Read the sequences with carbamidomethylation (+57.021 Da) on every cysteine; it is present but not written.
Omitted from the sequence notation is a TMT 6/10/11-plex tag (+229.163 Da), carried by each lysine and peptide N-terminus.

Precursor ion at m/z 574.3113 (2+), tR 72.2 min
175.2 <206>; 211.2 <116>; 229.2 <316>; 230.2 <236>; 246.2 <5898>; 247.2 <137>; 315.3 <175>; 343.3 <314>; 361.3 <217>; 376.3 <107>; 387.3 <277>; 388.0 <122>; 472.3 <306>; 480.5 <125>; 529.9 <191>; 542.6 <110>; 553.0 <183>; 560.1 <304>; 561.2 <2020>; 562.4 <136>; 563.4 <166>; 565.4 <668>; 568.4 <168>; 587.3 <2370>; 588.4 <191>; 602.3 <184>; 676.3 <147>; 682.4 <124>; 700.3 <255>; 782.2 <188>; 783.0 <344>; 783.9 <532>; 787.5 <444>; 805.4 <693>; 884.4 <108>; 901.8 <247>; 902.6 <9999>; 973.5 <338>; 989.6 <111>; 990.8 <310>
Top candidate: IEDLSN[Deamidated]AR (0.99)
PTMs: deamidation on N6
Elemental formula: C45[13C]4H83N12[15N]O18
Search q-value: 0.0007
Peak labels: 175.2 y1 | 229.2 y2-NH3 | 246.2 y2 | 343.3 b1 | 361.3 y3 | 472.3 b2 | 561.2 y5 | 562.4 y5 isotope | 565.4 precursor-H2O++ | 587.3 b3 | 588.4 b3 isotope | 700.3 b4 | 805.4 y7 | 902.6 b6 | 973.5 b7

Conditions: Sample: Paratrimastix pyriformis. Sample details: material: cells; tmt channels: differential centrifugation subcellular fractions (LOPIT). The sample was digested using trypsin. The peptide ions were fragmented by CID; the mass spectrometer was Orbitrap Fusion. Fragment tolerance: 0.5 m/z.